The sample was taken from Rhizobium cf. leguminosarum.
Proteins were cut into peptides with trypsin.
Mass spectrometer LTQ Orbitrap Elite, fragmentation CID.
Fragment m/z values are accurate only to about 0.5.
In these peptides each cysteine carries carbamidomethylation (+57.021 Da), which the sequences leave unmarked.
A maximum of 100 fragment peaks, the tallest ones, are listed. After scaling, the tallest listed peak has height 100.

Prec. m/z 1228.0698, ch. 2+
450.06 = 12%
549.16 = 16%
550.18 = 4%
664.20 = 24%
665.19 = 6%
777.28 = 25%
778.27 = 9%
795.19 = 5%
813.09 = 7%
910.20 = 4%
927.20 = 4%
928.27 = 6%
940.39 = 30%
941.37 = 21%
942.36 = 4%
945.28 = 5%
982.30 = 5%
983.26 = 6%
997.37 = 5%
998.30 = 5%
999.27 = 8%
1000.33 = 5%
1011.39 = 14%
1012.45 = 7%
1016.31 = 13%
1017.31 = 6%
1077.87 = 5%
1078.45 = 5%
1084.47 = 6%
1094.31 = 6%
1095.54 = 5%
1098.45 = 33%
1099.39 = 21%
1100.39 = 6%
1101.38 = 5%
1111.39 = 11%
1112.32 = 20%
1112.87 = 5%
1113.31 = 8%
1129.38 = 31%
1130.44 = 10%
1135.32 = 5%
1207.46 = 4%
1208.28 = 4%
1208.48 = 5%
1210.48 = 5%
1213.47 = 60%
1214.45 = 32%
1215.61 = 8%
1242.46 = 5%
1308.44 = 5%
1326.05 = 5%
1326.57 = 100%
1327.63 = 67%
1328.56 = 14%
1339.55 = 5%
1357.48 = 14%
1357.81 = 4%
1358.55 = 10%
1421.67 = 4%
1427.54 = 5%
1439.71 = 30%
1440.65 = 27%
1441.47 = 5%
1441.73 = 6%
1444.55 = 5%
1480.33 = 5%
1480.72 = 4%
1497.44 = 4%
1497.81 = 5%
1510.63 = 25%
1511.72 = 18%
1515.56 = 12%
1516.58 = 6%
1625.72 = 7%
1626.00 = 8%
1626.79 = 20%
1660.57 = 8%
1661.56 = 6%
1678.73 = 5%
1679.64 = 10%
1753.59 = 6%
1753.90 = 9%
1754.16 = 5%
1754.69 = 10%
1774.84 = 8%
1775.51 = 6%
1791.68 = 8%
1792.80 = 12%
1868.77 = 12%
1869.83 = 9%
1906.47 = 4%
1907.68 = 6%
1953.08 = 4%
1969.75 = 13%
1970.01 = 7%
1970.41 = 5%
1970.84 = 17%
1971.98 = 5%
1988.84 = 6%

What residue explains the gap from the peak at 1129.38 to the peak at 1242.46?
The interval measures 113.08 and matches leucine or isoleucine (L/I), residue mass 113.08.

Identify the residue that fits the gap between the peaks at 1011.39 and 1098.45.
Gap of 87.06 observed, consistent with residue mass 87.03 for serine (S).

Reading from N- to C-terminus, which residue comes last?
The residue is arginine (R).

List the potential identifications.
NADNATDQDAILDSAYLDVAGFR, 99%

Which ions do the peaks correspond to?
450.06: y4
549.16: y5
550.18: y5 isotope
664.20: y6
665.19: y6 isotope
777.28: y7
778.27: y7 isotope
927.20: b9-H2O
928.27: b9-NH3
940.39: y8
941.37: y8 isotope
945.28: b9
998.30: b10-H2O
999.27: b10-NH3
1000.33: b10-NH3 isotope
1011.39: y9
1012.45: y9 isotope
1016.31: b10
1017.31: b10 isotope
1077.87: y20++
1098.45: y10
1099.39: y10 isotope
1111.39: b11-H2O
1112.32: b11-NH3
1129.38: b11
1130.44: b11 isotope
1213.47: y11
1214.45: y11 isotope
1242.46: b12
1326.57: y12
1327.63: y12 isotope
1339.55: b13-H2O
1357.48: b13
1421.67: y13-H2O
1427.54: b14-NH3
1439.71: y13
1440.65: y13 isotope
1444.55: b14
1497.44: b15-H2O
1510.63: y14
1511.72: y14 isotope
1515.56: b15
1516.58: b15 isotope
1625.72: y15
1660.57: b16-H2O
1678.73: b16
1753.90: y16
1791.68: b17
1868.77: y17
1869.83: y17 isotope
1969.75: y18
1988.84: b19-NH3

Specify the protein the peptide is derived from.
Porin (BMW22_07160, A0A1L3Z6Z4, Rhizobium leguminosarum), residues 111 to 133; number of other genes with the same peptide: 11.

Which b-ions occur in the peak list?
b9, b10, b11, b12, b13, b14, b15, b16 and b17.